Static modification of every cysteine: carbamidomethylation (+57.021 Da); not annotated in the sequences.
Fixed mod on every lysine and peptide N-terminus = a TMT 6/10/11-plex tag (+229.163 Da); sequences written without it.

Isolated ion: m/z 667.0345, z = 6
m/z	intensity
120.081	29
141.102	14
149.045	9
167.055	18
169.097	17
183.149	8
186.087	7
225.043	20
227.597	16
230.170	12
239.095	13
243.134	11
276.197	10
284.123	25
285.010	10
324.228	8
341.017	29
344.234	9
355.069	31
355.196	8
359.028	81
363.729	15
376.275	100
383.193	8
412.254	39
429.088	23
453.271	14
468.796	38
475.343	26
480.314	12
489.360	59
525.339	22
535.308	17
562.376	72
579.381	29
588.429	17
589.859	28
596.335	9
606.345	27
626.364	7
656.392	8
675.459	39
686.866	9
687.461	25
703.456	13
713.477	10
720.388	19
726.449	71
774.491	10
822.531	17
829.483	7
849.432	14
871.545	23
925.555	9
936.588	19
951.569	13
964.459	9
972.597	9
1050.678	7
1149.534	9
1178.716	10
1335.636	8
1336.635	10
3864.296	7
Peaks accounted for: 376.275 y1 +K, 489.360 y2 +I, 588.429 y3 +V, 703.456 y4 +D, 774.491 y5 +A, 871.545 y6 +P, 972.597 y7 +T, 535.308 b3 +ASF, 606.345 b4 +A, 720.388 b5 +N, 849.432 b6 +E, 964.459 b7 +D, 1149.534 b9 +GQ, 1335.636 b11 +VS, 284.123 internal-PAD, 355.196 internal-PGSL, 383.193 internal-PADV, 120.081 imm. F, 230.170 cleaved tag, 1336.635 b11 13C
Plausible peptides: {"ASFANEDGQVSPGSLLLAGAIAGMPAASLVTPADVIK": "highly likely, 90%"}
Modified residues: only the fixed ones | Formula: C172[13C]8H296N42[15N]2O55S | Precursor mass error: -0.4 ppm | Matched intensity: 32% | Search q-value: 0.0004 | Source protein: Electrogenic aspartate/glutamate antiporter SLC25A13, mitochondrial (Slc25a13, Q9QXX4) | Species: Mus musculus
Probably mixed in: HLVFPLLEFLSVK, charge 3, m/z 667.42; its peaks: 475.343 y2, 480.314 b2, 562.376 y3, 579.381 b3, 675.459 y4, 726.449 b4, 822.531 y5, 936.588 b6, 951.569 y6, 1178.716 b8

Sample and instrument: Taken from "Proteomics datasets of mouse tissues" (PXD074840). Organism(s): Mus musculus. Tissue-resolved proteome and N-glycoproteome atlas of adult male and female C57BL/6N mice across many tissues. Each tissue was analysed as a TMT 11-plex set of five males and five females plus a pooled reference. The sample: strain: C57BL/6N; sex: male and female mixed in TMT set. The digest was prepared with trypsin. For these measurements the instrument was Orbitrap Exploris 240 and fragmentation was done by HCD.